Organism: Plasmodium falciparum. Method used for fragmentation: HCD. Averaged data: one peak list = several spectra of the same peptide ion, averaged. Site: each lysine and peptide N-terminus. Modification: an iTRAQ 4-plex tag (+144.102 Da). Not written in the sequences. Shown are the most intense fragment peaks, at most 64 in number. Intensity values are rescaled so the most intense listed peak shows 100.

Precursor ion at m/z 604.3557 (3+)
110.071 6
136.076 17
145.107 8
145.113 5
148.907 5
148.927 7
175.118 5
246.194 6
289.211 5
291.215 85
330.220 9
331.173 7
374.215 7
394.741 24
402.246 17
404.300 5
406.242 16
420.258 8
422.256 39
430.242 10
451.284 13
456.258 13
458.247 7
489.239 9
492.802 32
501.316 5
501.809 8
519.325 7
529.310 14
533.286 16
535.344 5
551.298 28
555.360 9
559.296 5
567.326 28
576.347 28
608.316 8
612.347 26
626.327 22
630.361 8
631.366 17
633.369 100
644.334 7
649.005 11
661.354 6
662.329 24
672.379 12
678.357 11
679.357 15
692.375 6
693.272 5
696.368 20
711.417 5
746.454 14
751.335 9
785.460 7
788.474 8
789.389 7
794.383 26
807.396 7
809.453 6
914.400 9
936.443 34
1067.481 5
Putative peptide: KIEELTIEFEK
Match confidence: 0.99
Modifications: only the fixed ones | Formula: C75[13C]9H139N16[15N]3O24 | Cleavages seen: 8 of 10 | Order not fixed by the main ion series: K1-E3
Identified fragments: y1 at 291.215, y2 at 420.258, y3 at 567.326, y4 at 696.368, y5 at 809.453, b3(2+) at 330.220, b4 at 788.474, b4(2+) at 394.741, b5(2+) at 451.284, b6(2+) at 501.809, y2-18 at 402.246, y4-18 at 678.357, b6-18(2+) at 492.802, whole tag at 145.107